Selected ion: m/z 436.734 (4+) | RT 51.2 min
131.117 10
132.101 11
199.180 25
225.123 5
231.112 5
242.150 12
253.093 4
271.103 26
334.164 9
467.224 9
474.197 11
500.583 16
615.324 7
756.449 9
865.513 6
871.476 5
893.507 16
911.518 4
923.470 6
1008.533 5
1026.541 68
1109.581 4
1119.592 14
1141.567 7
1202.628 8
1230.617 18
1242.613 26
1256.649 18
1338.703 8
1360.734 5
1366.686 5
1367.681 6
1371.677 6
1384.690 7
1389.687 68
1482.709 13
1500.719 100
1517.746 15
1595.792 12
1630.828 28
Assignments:
  199.18 a(2)
  242.15 LQ internal
  253.09 y(2)-H2O
  271.10 y(2)
  467.22 y(4)
  1008.53 y(8)-H2O
  1026.54 y(8)
  1141.57 y(9)
  1242.61 y(10)
  1371.68 y(11)-H2O
  1389.69 y(11)
  1500.72 y(12)-NH3
  1517.75 y(12)
  1630.83 y(13)
Leading candidate: LLQFTDKRFQPVHD
Match confidence: almost certain, 99%
Alternatives: none
Chemical formula: C80H122N22O22; Backbone bonds with an ion: 8 of 13; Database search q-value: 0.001; Measured neutral mass: 1742.907 Da

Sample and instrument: Organisms in this study: Homo sapiens and Human immunodeficiency virus 1. No protease was used to prepare these peptides. Instrument = Q Exactive HF.